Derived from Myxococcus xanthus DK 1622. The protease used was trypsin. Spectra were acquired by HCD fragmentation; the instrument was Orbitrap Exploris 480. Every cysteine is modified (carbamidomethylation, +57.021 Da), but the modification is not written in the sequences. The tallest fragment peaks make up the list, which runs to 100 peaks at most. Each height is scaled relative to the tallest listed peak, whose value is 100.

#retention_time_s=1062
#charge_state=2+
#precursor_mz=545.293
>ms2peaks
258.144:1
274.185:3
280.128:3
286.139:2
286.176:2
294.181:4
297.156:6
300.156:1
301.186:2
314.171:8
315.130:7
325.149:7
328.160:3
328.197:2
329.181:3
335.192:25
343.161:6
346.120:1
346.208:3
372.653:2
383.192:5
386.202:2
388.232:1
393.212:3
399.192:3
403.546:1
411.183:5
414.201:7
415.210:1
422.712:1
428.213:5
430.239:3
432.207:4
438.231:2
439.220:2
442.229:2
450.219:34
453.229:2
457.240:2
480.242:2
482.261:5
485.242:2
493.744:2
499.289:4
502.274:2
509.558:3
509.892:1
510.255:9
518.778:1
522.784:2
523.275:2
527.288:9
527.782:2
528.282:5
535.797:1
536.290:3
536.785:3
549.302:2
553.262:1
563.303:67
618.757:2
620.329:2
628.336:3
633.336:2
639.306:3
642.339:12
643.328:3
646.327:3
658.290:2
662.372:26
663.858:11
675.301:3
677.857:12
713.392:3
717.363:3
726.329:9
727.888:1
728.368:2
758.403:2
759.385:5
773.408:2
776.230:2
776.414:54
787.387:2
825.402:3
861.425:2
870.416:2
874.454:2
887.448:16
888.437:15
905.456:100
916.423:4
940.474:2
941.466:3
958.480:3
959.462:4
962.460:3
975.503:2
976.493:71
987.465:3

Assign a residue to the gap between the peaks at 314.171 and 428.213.
The residue mass of asparagine (N) is 114.043, which matches the gap of 114.042.

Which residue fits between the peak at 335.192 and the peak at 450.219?
Gap of 115.027 observed, consistent with residue mass 115.027 for aspartate (D).

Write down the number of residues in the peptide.
It has 10 residues.

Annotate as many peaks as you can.
335.19 [y3 +STK], 450.22 [y4 +D], 563.30 [y5 +L], 662.37 [y6 +V], 776.41 [y7 +N], 905.46 [y8 +E], 453.23 [y8^2+], 976.49 [y9 +A], 314.17 [b3 +LAE], 428.21 [b4 +N], 432.21 [y4-H2O], 758.40 [y7-H2O], 759.39 [y7-NH3], 887.45 [y8-H2O], 888.44 [y8-NH3], 958.48 [y9-H2O], 959.46 [y9-NH3], 411.18 [b4-NH3], 510.26 [b5-NH3], 825.40 [b8-NH3], 286.18 [a3], 536.29 [precursor-H2O^2+], 536.79 [precursor-NH3^2+], 315.13 [int(AEN)], 325.15 [int(ENV-H2O)], 343.16 [int(ENV)], 414.20 [int(AENV)], 442.23 [int(NVLD)]

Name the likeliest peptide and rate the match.
LAENVLDSTK - 0.99

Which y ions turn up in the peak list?
y3, y4, y5, y6, y7, y8 and y9.

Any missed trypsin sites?
It has none.

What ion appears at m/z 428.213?
m/z 428.213 corresponds to b4, i.e. the first 4 residues (LAEN), charge 1+.